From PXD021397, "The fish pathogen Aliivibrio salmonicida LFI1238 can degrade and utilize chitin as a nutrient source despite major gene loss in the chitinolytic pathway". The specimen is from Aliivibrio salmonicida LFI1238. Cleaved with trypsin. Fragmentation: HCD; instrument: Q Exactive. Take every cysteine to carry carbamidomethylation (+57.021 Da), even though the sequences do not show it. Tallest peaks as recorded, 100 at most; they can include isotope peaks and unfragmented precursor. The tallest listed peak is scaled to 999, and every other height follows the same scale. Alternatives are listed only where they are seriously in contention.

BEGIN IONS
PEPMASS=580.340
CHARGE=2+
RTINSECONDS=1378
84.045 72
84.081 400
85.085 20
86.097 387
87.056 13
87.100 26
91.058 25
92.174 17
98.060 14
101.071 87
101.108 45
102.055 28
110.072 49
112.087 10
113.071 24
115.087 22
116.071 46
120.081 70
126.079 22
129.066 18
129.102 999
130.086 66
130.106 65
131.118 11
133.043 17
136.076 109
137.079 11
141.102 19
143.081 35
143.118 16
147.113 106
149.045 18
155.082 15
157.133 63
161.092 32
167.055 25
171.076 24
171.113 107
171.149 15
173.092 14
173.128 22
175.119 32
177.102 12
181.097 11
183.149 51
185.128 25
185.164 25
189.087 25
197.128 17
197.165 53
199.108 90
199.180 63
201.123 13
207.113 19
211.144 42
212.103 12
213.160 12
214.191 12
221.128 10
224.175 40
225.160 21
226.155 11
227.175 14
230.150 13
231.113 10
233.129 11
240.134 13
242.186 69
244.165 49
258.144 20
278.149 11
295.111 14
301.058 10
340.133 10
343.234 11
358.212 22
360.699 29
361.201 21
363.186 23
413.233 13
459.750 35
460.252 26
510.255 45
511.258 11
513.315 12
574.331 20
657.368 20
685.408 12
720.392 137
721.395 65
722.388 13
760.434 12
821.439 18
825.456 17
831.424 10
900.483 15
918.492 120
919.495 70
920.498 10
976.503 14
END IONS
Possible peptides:
- KLPTPIFSEK (99%)
Backbone bonds with an ion: 6 of 9
From protein: Putative exported protein (VSAL_I0032, B6ENY5)
Identified fragments:
84.045	imm(E-H2O)
84.081	imm(K-NH3)
85.085	imm(K-NH3) 13C
86.097	imm(L/I)
87.100	imm(L/I) 13C
101.108	a1
102.055	imm(E)
120.081	imm(F)
129.102	y1-H2O
130.086	y1-NH3
130.106	y1-H2O 13C
147.113	y1
214.191	a2
224.175	b2-H2O
225.160	b2-NH3
242.186	b2
258.144	y2-H2O
358.212	internal PIF
360.699	y6^2
361.201	y6^2 13C
363.186	y3
459.750	y8^2
460.252	y8^2 13C
510.255	y4
511.258	y4 13C
720.392	y6
721.395	y6 13C
821.439	y7
900.483	y8-H2O
918.492	y8
919.495	y8 13C
920.498	y8 13C2